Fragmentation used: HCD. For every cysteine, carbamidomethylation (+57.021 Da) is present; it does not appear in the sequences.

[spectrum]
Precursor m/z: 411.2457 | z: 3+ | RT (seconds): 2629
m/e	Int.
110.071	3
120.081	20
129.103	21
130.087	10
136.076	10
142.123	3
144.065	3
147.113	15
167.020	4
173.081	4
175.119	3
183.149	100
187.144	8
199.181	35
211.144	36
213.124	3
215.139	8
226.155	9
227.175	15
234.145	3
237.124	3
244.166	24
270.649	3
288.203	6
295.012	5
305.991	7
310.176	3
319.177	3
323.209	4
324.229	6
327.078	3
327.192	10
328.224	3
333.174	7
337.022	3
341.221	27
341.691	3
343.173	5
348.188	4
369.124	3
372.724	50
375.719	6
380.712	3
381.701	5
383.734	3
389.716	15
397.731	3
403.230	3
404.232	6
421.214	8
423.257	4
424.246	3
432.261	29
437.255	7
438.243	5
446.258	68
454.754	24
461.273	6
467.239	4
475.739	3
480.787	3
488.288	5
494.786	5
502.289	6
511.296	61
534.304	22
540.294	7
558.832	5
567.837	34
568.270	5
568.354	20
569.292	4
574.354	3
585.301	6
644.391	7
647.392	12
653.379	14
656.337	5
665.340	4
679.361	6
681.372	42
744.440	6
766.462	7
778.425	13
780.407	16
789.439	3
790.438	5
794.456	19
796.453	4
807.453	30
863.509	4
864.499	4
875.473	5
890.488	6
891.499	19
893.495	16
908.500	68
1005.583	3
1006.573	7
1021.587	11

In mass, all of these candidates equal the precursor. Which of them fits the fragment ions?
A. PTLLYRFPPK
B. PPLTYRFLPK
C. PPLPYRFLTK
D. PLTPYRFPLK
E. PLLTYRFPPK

Answer: E (PLLTYRFPPK). Matched fragment ions of the b and y series: 13 for A, 6 for B, 2 for C, 7 for D and 18 for E.

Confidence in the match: very strong, 99%
Interpreted peaks: imm(F) at 120.081 | y1-H2O at 129.103 | y1-NH3 at 130.087 | imm(Y) at 136.076 | y1 at 147.113 | a2 at 183.149 | internal-LT-CO at 187.144 | internal-LL-CO at 199.181 | b2 at 211.144 | internal-LT at 215.139 | y2-H2O at 226.155 | internal-LL at 227.175 | y2 at 244.166 | y3-H2O at 323.209 | b3 at 324.229 | internal-LLT at 328.224 | y3 at 341.221 | b6^2+ at 372.724 | y6^2+ at 404.232 | b7-H2O^2+ at 437.255 | b7^2+ at 446.258 | y7^2+ at 454.754 | internal-YRF at 467.239 | y4 at 488.288 | b8^2+ at 494.786 | y8-H2O^2+ at 502.289 | y8^2+ at 511.296 | b9-H2O^2+ at 534.304 | y9-H2O^2+ at 558.832 | y9^2+ at 567.837 | y5 at 644.391 | b6 at 744.440 | y6 at 807.453 | y7-H2O at 890.488 | y7 at 908.500 | y8 at 1021.587